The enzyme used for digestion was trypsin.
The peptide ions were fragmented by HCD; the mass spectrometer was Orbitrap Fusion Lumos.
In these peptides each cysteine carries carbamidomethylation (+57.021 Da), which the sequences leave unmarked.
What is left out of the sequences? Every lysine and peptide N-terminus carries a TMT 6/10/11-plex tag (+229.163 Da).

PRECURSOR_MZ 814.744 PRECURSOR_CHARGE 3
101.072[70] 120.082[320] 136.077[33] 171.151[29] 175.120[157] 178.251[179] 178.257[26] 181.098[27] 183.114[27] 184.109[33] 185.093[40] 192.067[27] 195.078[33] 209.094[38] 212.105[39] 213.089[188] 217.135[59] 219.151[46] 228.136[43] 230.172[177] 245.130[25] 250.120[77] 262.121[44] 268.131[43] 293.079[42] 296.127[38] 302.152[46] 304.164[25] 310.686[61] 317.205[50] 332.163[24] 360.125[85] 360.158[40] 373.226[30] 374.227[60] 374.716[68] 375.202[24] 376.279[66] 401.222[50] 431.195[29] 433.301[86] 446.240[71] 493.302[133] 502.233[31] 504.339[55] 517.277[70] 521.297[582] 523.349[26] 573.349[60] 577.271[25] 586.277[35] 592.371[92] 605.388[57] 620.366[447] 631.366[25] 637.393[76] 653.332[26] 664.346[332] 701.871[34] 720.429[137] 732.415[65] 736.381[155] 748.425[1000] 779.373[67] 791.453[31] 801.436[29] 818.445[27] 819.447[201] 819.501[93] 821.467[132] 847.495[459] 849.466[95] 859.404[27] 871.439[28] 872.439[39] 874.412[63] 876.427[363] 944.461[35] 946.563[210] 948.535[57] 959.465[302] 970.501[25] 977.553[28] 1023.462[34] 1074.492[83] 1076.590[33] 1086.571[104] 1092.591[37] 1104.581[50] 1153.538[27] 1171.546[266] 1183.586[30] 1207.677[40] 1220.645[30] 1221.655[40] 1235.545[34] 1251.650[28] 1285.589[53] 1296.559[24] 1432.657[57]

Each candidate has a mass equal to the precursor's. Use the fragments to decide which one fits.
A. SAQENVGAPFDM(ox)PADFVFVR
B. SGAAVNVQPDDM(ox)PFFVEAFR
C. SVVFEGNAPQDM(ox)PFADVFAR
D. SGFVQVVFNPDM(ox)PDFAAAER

D, i.e. SGFVQVVFNPDM(ox)PDFAAAER.

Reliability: very high, 99%
Assignments: [(101.072, "Imm-Q"), (120.082, "Imm-F"), (175.120, "y1"), (184.109, "internal-NP-CO"), (185.093, "internal-PD-CO"), (212.105, "internal-NP"), (213.089, "internal-PD"), (228.136, "internal-VQ"), (230.172, "intact tag"), (262.121, "internal-FN"), (304.164, "y2"), (317.205, "b1"), (360.125, "internal-PDM(ox)"), (360.158, "internal-PDF"), (374.227, "b2"), (375.202, "y3"), (431.195, "internal-PDFA"), (446.240, "y4"), (493.302, "a3"), (502.233, "internal-PDFAA"), (517.277, "y5"), (521.297, "b3"), (592.371, "a4"), (620.366, "b4"), (664.346, "y6"), (720.429, "a5"), (748.425, "b5"), (779.373, "y7"), (819.501, "a6"), (847.495, "b6"), (859.404, "y8-NH3"), (876.427, "y8"), (946.563, "b7"), (959.465, "y9-CH4SO"), (1023.462, "y9"), (1074.492, "y10-CH4SO"), (1171.546, "y11-CH4SO"), (1207.677, "b9"), (1235.545, "y11"), (1285.589, "y12-CH4SO"), (1432.657, "y13-CH4SO")]